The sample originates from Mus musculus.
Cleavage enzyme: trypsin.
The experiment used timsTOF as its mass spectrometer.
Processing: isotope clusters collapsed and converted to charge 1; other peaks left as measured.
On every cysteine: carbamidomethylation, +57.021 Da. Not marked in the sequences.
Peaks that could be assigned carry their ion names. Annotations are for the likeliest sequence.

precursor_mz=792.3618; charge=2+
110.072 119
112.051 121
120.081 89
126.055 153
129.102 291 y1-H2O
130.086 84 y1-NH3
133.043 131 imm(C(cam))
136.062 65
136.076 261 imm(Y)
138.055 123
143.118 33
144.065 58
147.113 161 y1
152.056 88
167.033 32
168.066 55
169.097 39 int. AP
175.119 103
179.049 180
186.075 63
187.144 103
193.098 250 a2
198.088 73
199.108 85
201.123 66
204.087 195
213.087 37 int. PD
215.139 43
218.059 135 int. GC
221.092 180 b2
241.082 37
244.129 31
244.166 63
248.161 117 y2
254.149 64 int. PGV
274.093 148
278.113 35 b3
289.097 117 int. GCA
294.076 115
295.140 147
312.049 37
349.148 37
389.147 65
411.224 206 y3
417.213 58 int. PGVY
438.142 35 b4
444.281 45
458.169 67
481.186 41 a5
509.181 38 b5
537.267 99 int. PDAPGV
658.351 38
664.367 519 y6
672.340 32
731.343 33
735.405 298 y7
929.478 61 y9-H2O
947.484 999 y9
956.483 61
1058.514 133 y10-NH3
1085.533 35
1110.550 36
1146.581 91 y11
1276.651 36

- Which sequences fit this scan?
  GYGCAQPDAPGVYTK
Conf.: 99%